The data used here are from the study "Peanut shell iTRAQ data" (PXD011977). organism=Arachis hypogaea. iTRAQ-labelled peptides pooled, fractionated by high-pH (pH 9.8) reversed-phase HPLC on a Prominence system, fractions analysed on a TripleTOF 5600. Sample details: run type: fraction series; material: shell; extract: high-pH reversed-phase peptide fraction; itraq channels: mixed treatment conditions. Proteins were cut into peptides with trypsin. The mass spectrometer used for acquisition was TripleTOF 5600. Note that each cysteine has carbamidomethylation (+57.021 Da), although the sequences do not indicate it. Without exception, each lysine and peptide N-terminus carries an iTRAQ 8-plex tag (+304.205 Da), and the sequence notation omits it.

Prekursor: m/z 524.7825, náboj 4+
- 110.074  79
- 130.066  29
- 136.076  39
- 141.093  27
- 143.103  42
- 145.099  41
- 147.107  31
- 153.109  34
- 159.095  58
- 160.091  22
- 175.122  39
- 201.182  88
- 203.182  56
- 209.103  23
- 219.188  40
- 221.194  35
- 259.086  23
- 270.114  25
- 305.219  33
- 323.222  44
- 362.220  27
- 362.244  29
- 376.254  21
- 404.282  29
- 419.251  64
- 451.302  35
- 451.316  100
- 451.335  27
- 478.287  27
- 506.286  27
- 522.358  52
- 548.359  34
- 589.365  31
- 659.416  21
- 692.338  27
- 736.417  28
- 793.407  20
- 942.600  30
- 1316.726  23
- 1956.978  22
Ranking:
1. NSEGEFWVALHAK [99%]
PTMs: only the fixed ones | Elemental formula: C82[13C]14H146N24[15N]2O26 | Monoisotopic mass: 2095.1312 Da | Precursor mass error: -14.4 ppm | Explained intensity: 29% | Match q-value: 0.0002 | Measured neutral mass: 2095.101 Da | Order not shown by the fragments: E3-G4, E5-W7, V8-L10
Assigned peaks: 110.074 = immonium H; 419.251 = b1; 451.316 = y1; 478.287 = a2; 506.286 = b2; 522.358 = y2; 659.416 = y3; 692.338 = b4; 942.600 = y6